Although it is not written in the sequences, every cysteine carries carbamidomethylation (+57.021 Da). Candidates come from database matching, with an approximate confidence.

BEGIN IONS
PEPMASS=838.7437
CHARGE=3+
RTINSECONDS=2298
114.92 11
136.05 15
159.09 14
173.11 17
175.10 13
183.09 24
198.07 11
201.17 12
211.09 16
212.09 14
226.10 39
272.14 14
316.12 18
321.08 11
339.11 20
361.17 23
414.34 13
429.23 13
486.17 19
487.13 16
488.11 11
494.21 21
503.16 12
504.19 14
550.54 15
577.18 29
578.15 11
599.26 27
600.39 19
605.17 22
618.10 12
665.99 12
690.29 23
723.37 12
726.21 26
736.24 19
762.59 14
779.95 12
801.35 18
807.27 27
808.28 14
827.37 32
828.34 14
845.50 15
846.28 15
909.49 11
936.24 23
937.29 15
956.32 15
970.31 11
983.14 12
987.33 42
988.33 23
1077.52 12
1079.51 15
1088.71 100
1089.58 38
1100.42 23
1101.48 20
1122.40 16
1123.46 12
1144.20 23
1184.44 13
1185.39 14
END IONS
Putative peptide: LPQPNFQMLDMVICHLTDVSR [fairly confident, 90%]
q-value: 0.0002; Taxon: Drosophila melanogaster
Matched peaks: 175.10 y1; 183.09 a2; 211.09 b2; 321.08 b3-H2O; 339.11 b3; 361.17 y3; 414.34 y7++; 494.21 y8++; 577.18 y5; 578.15 y5 iso1; 665.99 y11++; 690.29 y6; 723.37 y12++; 779.95 y13++; 827.37 y7; 828.34 y7 iso1; 845.50 y14++; 909.49 y15++; 956.32 b8; 983.14 y16++; 987.33 y8; 988.33 y8 iso1; 1077.52 b18++; 1088.71 y18++; 1100.42 y9; 1101.48 y9 iso1; 1184.44 b10

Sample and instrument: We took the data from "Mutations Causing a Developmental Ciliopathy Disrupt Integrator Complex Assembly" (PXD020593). Organisms in this study: Drosophila melanogaster and Homo sapiens. The study identifies INTS13 germline variants in families with an oral-facial-digital ciliopathy and tests how they affect Integrator complex assembly. These runs are affinity pull-downs from nuclear extracts of S2 cells expressing tagged wild-type INTS13, the two patient-derived INTS13 variants, or INTS15, compared with control pull-downs, to identify co-purifying Integrator subunits. Conditions of this sample: strain: S2. Digestion enzyme: trypsin. Acquisition instrument: Orbitrap Fusion. Fragment tolerance: 0.5 m/z.